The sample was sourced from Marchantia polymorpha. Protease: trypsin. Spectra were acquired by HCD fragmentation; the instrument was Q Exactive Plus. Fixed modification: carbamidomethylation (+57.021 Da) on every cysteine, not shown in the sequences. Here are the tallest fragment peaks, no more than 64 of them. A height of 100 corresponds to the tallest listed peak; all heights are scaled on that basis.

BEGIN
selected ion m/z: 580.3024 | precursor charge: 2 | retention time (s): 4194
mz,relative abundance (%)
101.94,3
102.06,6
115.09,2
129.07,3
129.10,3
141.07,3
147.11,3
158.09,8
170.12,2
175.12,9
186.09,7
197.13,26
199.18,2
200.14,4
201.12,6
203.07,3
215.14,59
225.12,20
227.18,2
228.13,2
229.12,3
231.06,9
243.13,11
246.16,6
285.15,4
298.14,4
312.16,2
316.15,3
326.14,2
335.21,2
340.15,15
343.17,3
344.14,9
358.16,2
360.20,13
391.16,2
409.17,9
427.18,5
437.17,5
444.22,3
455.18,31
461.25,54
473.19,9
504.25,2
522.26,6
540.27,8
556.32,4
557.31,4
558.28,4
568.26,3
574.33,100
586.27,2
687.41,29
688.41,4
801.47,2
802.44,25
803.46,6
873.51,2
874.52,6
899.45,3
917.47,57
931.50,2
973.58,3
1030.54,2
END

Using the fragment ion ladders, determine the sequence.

With m/z 580.3024 and charge 2+, the precursor has a neutral mass of 1158.590 Da.

y fragments, read from the C-terminus, starting with one water and one proton (19.018):
y1 175.12: +156.10 = R
y2 246.16: +71.04 = A
y3 360.20: +114.04 = N
y4 461.25: +101.05 = T
y5 574.33: +113.08 = L/I
y6 687.41: +113.08 = L/I
y7 802.44: +115.03 = D
y8 917.47: +115.03 = D
y9 1030.54: +113.07 = L/I
Beyond the last y ion, up to the whole peptide (MH+): 129.06 = E

b ladder, read from the N-terminal end, beginning with a proton (1.007):
b2 243.13: +242.12 = a gap that could be E + L/I, or K + N
b3 358.16: +115.03 = D
b4 473.19: +115.03 = D
b5 586.27: +113.08 = L/I

Match = ELDDILTNAR, mass (calc.) = 1158.588 Da. Note that the steps do not separate L from I.

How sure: near certain, 99%
Ion assignments: {"102.06": "a1", "158.09": "y1-NH3", "175.12": "y1", "186.09": "int NA", "199.18": "int IL-CO", "201.12": "int LD-CO", "203.07": "int DD-CO", "215.14": "a2", "225.12": "b2-H2O", "227.18": "int IL", "229.12": "int LD", "231.06": "int DD", "243.13": "b2", "246.16": "y2", "335.21": "y6-H2O^2", "340.15": "b3-H2O", "343.17": "y3-NH3", "344.14": "int LDD", "358.16": "b3", "360.20": "y3", "444.22": "y4-NH3", "455.18": "b4-H2O", "461.25": "y4", "473.19": "b4", "556.32": "y5-H2O", "557.31": "y5-NH3", "558.28": "a5", "568.26": "b5-H2O", "574.33": "y5", "586.27": "b5", "687.41": "y6", "802.44": "y7", "899.45": "y8-H2O", "917.47": "y8", "1030.54": "y9"}